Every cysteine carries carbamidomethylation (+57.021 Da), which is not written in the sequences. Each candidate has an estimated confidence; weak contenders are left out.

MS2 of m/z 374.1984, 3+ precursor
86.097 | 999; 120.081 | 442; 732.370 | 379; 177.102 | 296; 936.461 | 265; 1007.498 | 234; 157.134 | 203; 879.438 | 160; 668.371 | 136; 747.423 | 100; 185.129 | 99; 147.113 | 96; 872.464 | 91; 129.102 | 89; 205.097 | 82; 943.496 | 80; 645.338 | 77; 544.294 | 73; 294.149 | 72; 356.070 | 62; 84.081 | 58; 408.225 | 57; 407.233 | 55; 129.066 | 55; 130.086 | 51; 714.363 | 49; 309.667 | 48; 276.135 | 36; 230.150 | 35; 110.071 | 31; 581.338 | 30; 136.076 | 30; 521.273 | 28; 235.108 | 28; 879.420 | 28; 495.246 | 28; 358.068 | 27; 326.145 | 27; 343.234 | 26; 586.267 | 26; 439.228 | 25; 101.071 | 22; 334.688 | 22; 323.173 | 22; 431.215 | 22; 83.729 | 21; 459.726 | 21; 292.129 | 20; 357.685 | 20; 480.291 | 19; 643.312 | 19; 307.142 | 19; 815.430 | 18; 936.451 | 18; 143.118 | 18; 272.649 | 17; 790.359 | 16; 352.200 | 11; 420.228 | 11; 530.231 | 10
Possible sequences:
#1 IAGFSTHLM[Oxidation]K, 0.99
Mods: oxidation on M9
Elemental formula: C50H81N13O14S
Calculated monoisotopic mass: 1119.5747 Da
Error: -1.2 ppm
Cleavages seen: 9 of 9
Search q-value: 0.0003
Observed mass: 1119.573 Da
Residues the ladder does not order: none
Explained peaks: [(84.08, "imm. K-NH3"), (86.10, "imm. L/I"), (101.07, "int. AG-CO"), (110.07, "imm. H"), (120.08, "imm. F"), (129.07, "int. AG"), (129.10, "y1-H2O"), (130.09, "y1-NH3"), (147.11, "y1"), (157.13, "a2"), (177.10, "int. GF-CO"), (185.13, "b2"), (205.10, "int. GF"), (230.15, "y2-CH4SO"), (235.11, "int. FS"), (272.65, "y4^2"), (276.14, "int. AGF"), (292.13, "int. GFS"), (294.15, "y2"), (323.17, "y5^2"), (326.15, "int. STH"), (343.23, "y3-CH4SO"), (352.20, "int. THL"), (357.69, "b7^2"), (407.23, "y3"), (431.22, "y7-H2O^2"), (439.23, "int. STHL"), (459.73, "y8-H2O^2"), (480.29, "y4-CH4SO"), (495.25, "y9-H2O^2"), (544.29, "y4"), (581.34, "y5-CH4SO"), (645.34, "y5"), (668.37, "y6-CH4SO"), (714.36, "b7"), (732.37, "y6"), (872.46, "y8-CH4SO"), (879.44, "y7"), (936.46, "y8"), (943.50, "y9-CH4SO"), (1007.50, "y9")]

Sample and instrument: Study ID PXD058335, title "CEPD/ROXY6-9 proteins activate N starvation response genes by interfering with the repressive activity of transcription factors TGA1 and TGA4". Source species: Arabidopsis thaliana. Sample conditions: strain: Col-0; material: root; treatment: biotin 150 µM, 1 h; extract: streptavidin pull-down of biotinylated proteins. The proteins were cleaved with trypsin. Spectra were acquired on Q Exactive HF. Peaks come from MaxQuant's processed lists, in which most multiply charged fragments are given as 1+.